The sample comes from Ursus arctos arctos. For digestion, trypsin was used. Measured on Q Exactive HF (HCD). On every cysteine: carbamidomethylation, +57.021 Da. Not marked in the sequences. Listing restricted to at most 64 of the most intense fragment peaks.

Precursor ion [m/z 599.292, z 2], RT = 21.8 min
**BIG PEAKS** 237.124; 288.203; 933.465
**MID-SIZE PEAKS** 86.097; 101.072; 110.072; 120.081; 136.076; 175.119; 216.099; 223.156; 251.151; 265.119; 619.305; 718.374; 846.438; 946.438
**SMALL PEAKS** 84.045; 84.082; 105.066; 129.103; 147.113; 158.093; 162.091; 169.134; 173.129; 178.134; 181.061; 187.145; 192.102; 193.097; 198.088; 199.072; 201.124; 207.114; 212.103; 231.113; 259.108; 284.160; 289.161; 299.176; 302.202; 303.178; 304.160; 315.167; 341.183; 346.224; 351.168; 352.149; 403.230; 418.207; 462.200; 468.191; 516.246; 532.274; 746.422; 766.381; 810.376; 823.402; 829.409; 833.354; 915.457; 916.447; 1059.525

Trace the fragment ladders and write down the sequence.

In neutral form, the 2+ precursor at m/z 599.292 has a mass of 1196.569 Da.

y series (read from the C-terminus; start 19.018, water plus a proton):
y1 175.119: +156.101 = R
y2 288.203: +113.084 = L/I
y3 403.230: +115.027 = D
y4 532.274: +129.044 = E
y5 619.305: +87.031 = S
y6 718.374: +99.069 = V
y7 846.438: +128.064 = Q
y8 933.465: +87.027 = S
Delta (MH+ - last y): 264.11 = tentatively T + Y, order unknown

The b ladder begins at 1.007 (a proton) and is read from the N-terminus:
b2 265.119: +264.112 = tentatively T + Y, order unknown
b3 352.149: +87.030 = S

So far the sequence reads (264.112 Da)SQVSEDLR, with masses in place of the unread parts. Any L could be I.

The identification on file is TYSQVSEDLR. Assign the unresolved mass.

- TY: calculated 264.111, observed 264.112
The whole peptide comes to 1196.567 Da, against 1196.569 measured.

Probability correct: 0.99
Marked peaks:
* 175.119 = y1
* 288.203 = y2
* 403.230 = y3
* 532.274 = y4
* 619.305 = y5
* 718.374 = y6
* 846.438 = y7
* 933.465 = y8
* 265.119 = b2
* 352.149 = b3
* 158.093 = y1-NH3
* 829.409 = y7-NH3
* 915.457 = y8-H2O
* 916.447 = y8-NH3
* 462.200 = b4-H2O
* 237.124 = a2
* 198.088 = int SQ-H2O
* 216.099 = int SQ
* 315.167 = int SQV
* 84.045 = imm E-H2O
* 86.097 = imm L/I
* 101.072 = imm Q
* 136.076 = imm Y